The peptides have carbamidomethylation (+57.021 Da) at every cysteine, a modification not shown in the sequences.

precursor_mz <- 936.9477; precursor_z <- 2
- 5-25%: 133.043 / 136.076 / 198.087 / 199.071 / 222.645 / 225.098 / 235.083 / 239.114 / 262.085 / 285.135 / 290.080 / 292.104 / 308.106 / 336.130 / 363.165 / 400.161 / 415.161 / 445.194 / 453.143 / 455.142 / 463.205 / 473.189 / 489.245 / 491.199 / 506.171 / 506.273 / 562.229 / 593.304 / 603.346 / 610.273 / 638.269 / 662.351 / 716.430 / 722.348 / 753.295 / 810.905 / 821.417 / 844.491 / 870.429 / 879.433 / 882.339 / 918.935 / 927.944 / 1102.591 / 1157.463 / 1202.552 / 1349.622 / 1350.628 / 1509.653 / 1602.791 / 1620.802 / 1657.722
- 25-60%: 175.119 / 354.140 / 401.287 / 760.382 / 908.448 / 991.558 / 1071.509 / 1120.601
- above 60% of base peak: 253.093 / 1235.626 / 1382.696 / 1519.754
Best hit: DHTHFDEFQISDLLR
How sure: very high
Monoisotopic mass: 1871.8802 Da | Share of listed intensity explained: 68% | Bonds covered: 12 of 14
Ion assignments:
mz,ion
1382.696,y11+
1235.626,y10+
1519.754,y12+
253.093,b2+
1120.601,y9+
401.287,y3+
175.119,y1+
991.558,y8+
760.382,y12++
354.140,b3+
1620.802,y13+
336.130,b3-H2O+
239.114,internal HT
716.430,y6+
870.429,y14-H2O++
603.346,y5+
927.944,prec-H2O++
844.491,y7+
491.199,b4+
879.433,y14++
638.269,b5+
810.905,y13++
285.135,internal HF
1157.463,b9+
753.295,b6+
473.189,b4-H2O+
400.161,internal HFD
235.083,b2-H2O+
882.339,b7+
463.205,a4+
225.098,a2+
1602.791,y13-H2O+
1102.591,y9-H2O+
610.273,a5+

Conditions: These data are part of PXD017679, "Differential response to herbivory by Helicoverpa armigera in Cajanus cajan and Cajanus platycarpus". Taxonomy: Cajanus cajan. Proteins were cut into peptides with trypsin. Run on Q Exactive HF.